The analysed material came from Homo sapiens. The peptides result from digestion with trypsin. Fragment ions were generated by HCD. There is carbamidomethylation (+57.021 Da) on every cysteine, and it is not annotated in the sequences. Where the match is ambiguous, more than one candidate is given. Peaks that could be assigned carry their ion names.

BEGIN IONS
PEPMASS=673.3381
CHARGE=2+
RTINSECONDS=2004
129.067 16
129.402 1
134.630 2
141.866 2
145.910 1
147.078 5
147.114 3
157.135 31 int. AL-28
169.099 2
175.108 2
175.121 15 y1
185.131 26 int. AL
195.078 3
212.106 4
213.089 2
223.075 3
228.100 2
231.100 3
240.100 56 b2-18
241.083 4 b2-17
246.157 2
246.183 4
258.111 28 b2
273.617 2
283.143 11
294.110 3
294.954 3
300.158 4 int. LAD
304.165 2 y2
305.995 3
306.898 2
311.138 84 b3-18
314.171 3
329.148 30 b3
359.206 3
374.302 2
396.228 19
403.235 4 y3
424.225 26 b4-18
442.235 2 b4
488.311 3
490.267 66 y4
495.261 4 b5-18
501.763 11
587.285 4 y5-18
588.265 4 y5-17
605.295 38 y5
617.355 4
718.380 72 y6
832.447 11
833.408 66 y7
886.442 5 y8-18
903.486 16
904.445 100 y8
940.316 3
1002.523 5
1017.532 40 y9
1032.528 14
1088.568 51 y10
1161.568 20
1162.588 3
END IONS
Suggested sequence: EQALADLN[Deamidated]SVER
Posterior probability: 99%
Next best: none found
PTMs: deamidation on N8; Elemental formula: C55H92N16O23; Protein's organism: Homo sapiens